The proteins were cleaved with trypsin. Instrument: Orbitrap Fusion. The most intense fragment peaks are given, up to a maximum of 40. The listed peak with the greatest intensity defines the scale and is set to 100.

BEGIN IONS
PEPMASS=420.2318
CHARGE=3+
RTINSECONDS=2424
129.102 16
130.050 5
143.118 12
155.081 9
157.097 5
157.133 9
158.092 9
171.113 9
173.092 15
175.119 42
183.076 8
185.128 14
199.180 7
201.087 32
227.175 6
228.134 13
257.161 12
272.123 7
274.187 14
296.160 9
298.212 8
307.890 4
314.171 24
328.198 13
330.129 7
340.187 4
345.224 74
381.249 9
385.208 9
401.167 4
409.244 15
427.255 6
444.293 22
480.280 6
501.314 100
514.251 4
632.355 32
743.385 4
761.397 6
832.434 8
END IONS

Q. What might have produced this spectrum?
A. EALLAEMGVAVR (99%)

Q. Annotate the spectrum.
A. 129.102: int(GV-28); 143.118: int(VA-28); 157.097: int(GV); 157.133: int(AL-28); 158.092: y1-17; 171.113: int(VA); 173.092: a2; 175.119: y1; 183.076: b2-18; 185.128: int(AL); 199.180: int(LL-28); 201.087: b2; 227.175: int(LL); 228.134: int(GVA); 257.161: y2-17; 274.187: y2; 296.160: b3-18; 298.212: int(ALL); 314.171: b3; 328.198: y3-17; 345.224: y3; 409.244: b4-18; 427.255: b4; 444.293: y4; 480.280: b5-18; 501.314: y5; 632.355: y6; 743.385: y7-18; 761.397: y7; 832.434: y8

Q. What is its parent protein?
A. Kinesin-like protein KIF1C (KIF1C, O43896), residues 473 to 484.

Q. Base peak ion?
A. m/z 501.314 corresponds to y5, i.e. the last 5 residues (GVAVR), charge 1+.

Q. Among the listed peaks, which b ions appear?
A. b2, b3 and b4.